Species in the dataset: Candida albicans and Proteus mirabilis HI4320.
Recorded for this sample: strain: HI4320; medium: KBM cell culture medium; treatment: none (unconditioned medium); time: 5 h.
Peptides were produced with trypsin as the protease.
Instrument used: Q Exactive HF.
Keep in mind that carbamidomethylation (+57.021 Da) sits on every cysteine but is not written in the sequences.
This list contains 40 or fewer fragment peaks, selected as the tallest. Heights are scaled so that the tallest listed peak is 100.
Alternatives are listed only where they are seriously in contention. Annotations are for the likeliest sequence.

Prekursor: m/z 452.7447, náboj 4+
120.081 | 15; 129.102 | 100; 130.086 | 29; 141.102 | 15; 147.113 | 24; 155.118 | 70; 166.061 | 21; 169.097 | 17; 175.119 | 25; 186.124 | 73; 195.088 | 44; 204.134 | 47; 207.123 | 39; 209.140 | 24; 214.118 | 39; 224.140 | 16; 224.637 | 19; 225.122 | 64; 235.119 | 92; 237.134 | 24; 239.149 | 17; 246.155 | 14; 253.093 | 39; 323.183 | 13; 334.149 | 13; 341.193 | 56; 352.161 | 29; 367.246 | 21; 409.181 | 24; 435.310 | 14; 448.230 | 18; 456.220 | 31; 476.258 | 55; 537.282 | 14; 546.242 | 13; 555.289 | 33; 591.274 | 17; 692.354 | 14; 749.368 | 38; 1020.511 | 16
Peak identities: y1 147.113, y2 204.134, y3 341.193, y4 456.220, y5 555.289, y6 692.354, y7 749.368, b4 476.258, y1-H2O 129.102, y1-NH3 130.086, y2-H2O 186.124, y3-H2O 323.183, y5-H2O 537.282, b2-H2O 224.140, b2-NH3 225.122, internal-HVD 352.161, internal-GHVD 409.181, internal-PHVN 448.230
Sequence: (+26)-SKPHVNVGTIGHVDHGK
Match probability: 90%
Intensity explained: 53%
Cleavages seen: 8 of 16
Protein: Elongation factor Tu (tufB, B4F1I0)
Organism: Proteus mirabilis
Observed mass: 1806.950 Da
Stretches of unproven order: S1-H4, V5-I10